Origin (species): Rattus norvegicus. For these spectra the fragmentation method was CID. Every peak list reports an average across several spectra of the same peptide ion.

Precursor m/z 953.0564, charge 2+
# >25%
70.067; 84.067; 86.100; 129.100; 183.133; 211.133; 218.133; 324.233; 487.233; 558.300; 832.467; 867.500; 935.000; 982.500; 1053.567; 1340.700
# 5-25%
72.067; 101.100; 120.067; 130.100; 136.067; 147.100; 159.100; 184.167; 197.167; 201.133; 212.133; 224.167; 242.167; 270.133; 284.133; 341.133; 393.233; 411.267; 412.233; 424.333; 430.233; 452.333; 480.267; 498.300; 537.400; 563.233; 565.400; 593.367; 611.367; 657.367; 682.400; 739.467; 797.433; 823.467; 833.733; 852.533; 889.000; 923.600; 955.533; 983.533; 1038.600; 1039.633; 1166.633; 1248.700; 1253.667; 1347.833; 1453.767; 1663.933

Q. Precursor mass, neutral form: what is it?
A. Neutral mass = 2 × (m/z − 1.00728) = 1904.098 Da.

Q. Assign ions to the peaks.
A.
| m/z | ion |
|---|---|
| 430.233 | y4 |
| 487.233 | y5 |
| 558.300 | y6 |
| 657.367 | y7 |
| 867.500 | y9 |
| 982.500 | y10 |
| 1053.567 | y11 |
| 1166.633 | y12 |
| 1253.667 | y13 |
| 1340.700 | y14 |
| 1453.767 | y15 |
| 1663.933 | y17 |
| 832.467 | y17²⁺ |
| 889.000 | y18²⁺ |
| 452.333 | b4 |
| 565.400 | b5 |
| 739.467 | b7 |
| 852.533 | b8 |
| 923.600 | b9 |
| 1038.600 | b10 |
| 1347.833 | b13 |
| 129.100 | y1-H2O |
| 412.233 | y4-H2O |
| 823.467 | y17-H2O²⁺ |
| 224.167 | b2-H2O |
| 424.333 | a4 |
| 611.367 | internal-PILSSL |
| 70.067 | imm(P) |

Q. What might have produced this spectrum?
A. KIPILSSLADPLVAGPDAK - 99%

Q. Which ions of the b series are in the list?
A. b4, b5, b7, b8, b9, b10 and b13.

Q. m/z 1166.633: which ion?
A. The peak at m/z 1166.633 is assigned to y12, which represents the last 12 residues (LADPLVAGPDAK), charge 1+.

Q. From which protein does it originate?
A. Na(+)/H(+) exchange regulatory cofactor NHE-RF3 (Pdzk1, Q9JJ40), residues 467 to 485.